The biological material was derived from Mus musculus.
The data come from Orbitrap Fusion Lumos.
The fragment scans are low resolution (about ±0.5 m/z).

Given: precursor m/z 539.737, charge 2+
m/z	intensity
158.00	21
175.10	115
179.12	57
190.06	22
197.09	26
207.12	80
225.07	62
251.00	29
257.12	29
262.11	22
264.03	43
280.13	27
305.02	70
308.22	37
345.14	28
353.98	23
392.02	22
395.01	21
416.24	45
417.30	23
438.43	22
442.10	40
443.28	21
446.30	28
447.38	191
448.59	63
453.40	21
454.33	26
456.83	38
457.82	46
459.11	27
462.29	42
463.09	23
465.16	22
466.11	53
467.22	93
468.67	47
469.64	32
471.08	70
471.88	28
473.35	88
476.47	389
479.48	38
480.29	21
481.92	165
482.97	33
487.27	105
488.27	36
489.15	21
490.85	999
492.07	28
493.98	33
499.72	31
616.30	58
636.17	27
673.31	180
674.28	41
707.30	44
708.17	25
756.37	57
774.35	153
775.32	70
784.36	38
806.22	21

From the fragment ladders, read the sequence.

A precursor at m/z 539.737 with charge 2+ means a neutral mass of 1077.459 Da.

Starting from water plus a proton (19.018), the y series reads from the C-terminus:
y1 175.10: +156.08 = R
y3 345.14: +170.04 = perhaps A + V, or G + L/I (order unknown)
y4 416.24: +71.10 = A
y5 487.27: +71.03 = A
y6 616.30: +129.03 = E
y7 673.31: +57.01 = G
y8 774.35: +101.04 = T
Taking the last y ion from MH+ leaves 304.12 = a gap that this step does not resolve

Combined: <gap 304.12>TGEAA<gap 170.04>R. These steps give only the mass of each gap.

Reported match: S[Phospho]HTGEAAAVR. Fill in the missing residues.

The gap of 304.12 is S[Phospho]H, calculated 304.057.
The gap of 170.04 is AV, calculated 170.106.
Whole peptide: calculated 1077.460 Da, measured 1077.459.

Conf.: almost certain
Fragment assignments: prec-H3PO4^2+ (490.85) | y9-H2O^2+ (447.38) | y7 (673.31) | y8 (774.35) | y1 (175.10) | y5 (487.27) | b2-H3PO4 (207.12) | b2 (305.02) | y8 isotope (775.32) | y6 (616.30) | y8-H2O (756.37) | y4 (416.24) | b8-H3PO4 (707.30) | y7 isotope (674.28) | b3-H3PO4 (308.22) | y5 isotope (488.27) | y2-NH3 (257.12) | y3 (345.14) | b7-H3PO4 (636.17) | b8-H3PO4 isotope (708.17)